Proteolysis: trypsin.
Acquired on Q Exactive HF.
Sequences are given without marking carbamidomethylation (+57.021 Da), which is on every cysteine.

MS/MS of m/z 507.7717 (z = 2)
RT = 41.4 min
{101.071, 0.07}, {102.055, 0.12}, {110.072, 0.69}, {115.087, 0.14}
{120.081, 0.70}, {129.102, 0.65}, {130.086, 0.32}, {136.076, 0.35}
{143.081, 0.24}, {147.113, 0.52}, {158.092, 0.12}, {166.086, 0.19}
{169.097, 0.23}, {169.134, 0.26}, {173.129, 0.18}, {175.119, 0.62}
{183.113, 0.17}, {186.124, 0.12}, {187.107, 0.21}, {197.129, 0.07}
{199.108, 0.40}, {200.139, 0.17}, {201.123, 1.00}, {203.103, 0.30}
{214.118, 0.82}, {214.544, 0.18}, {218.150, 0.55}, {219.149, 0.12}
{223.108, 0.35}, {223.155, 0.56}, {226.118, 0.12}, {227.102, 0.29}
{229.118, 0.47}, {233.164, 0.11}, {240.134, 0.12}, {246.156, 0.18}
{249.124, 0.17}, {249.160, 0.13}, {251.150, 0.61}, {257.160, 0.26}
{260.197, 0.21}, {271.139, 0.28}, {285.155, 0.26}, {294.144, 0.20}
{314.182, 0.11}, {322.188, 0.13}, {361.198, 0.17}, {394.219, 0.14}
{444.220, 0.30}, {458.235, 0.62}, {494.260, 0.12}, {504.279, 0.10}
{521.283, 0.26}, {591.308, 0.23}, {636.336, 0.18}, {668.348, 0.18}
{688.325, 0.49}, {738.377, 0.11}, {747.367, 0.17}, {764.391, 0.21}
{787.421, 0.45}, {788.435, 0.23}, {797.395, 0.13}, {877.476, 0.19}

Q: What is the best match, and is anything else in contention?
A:
1) HLQAAFEAK	0.99

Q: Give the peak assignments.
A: 101.071 immonium Q; 102.055 immonium E; 110.072 immonium H; 120.081 immonium F; 129.102 y1-H2O; 130.086 y1-NH3; 147.113 y1; 200.139 y2-H2O; 201.123 y2-NH3; 218.150 y2; 223.155 a2; 251.150 b2; 271.139 internal QAA; 361.198 b3-H2O; 494.260 y4; 521.283 b5; 636.336 y6; 668.348 b6; 747.367 y7-NH3; 764.391 y7; 797.395 b7; 877.476 y8

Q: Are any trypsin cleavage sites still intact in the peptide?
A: There are none.